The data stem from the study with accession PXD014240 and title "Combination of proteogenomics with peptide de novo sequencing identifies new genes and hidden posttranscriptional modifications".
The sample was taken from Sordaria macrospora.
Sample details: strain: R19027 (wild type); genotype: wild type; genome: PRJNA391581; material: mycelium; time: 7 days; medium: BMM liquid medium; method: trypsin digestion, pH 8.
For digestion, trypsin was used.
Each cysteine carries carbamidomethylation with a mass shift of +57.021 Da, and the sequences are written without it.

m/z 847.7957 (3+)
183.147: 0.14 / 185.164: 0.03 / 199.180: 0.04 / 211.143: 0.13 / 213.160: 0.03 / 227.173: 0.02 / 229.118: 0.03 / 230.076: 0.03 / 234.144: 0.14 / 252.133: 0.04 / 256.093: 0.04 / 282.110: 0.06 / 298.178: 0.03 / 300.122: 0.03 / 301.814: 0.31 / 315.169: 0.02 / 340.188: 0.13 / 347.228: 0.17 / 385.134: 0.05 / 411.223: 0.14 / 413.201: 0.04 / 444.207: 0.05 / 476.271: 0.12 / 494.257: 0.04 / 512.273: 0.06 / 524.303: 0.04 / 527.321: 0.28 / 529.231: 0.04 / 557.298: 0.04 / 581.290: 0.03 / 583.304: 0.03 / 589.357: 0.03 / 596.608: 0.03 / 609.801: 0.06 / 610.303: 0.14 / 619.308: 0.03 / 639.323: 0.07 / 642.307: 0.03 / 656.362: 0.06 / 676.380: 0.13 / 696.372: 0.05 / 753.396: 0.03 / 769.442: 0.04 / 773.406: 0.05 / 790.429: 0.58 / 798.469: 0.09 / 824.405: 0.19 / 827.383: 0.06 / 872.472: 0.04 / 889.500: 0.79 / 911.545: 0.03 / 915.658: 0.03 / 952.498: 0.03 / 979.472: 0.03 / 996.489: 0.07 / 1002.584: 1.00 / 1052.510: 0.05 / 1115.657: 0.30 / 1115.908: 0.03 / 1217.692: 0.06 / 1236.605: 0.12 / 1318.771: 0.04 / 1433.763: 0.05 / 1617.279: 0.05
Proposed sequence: ATPIEALDNALDTTIIVNSLEISK - 0.99
Calculated monoisotopic mass: 2540.3585 Da; Mass error: +2.7 ppm; Intensity explained: 66%; Bonds covered: 12 of 23; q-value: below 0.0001; Residues the ladder does not order: A1-E5, L7-A10, L11-T14, S23-K24
Labelled peaks: 183.147 int PI-CO; 185.164 int IV-CO; 199.180 int II-CO; 211.143 int PI; 213.160 int IV; 227.173 int II; 229.118 int LD; 230.076 int DN; 234.144 y2+; 252.133 b3-H2O+; 340.188 int PIE; 347.228 y3+; 411.223 int PIEA; 444.207 int NSLE; 476.271 y4+; 494.257 b5-H2O+; 512.273 b5+; 524.303 int PIEAL; 583.304 b6+; 589.357 y5+; 676.380 y6+; 773.406 y7-NH3+; 790.429 y7+; 872.472 y8-NH3+; 889.500 y8+; 979.472 b10-NH3+; 996.489 b10+; 1002.584 y9+; 1115.657 y10+